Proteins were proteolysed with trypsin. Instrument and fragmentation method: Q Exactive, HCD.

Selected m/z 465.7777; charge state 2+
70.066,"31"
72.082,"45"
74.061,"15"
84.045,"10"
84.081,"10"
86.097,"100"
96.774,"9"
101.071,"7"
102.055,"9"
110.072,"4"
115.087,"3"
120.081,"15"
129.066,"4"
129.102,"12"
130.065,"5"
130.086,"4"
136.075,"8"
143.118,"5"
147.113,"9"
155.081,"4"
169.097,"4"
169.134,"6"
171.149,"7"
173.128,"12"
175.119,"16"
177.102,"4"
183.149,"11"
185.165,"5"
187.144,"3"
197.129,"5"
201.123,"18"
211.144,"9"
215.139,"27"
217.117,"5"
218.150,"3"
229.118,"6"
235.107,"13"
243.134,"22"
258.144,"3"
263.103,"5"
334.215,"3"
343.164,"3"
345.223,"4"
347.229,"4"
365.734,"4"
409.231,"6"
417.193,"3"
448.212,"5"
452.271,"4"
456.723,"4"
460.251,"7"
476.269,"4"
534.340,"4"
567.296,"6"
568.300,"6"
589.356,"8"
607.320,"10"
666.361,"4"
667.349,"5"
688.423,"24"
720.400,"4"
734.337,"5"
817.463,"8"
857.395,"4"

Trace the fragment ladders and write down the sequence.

The precursor's neutral mass is 929.541 Da, given m/z 465.7777 and charge 2+.

Series: y; read from: C-terminus; start: water plus a proton (19.018):
y1 147.113: +128.095 = K
y3 347.229: +200.116 = perhaps L/I + S, or T + V (order unknown)
y4 476.269: +129.040 = E
y5 589.356: +113.087 = L/I
y6 688.423: +99.067 = V
y7 817.463: +129.040 = E
Between the last y ion and the whole peptide (MH+): 113.09 = L/I

Result: LEVLE<gap 200.116>K, incomplete where a mass is shown. I and L are not distinguished.

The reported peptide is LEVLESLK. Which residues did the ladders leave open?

SL accounts for the 200.116 gap (calc. 200.116).
Whole peptide: calculated 929.543 Da, measured 929.541.

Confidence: 0.99
Peak identities:
86.10,Imm-L/I
72.08,Imm-V
215.14,a2
688.42,y6
243.13,b2
201.12,internal-SL
129.10,y1-H2O
173.13,internal-SL-CO
84.08,Imm-K-NH3
84.05,Imm-E-H2O
147.11,y1
102.06,Imm-E
589.36,y5
817.46,y7
229.12,internal-EV
409.23,y7(2+)
347.23,y3
476.27,y4
130.09,y1-NH3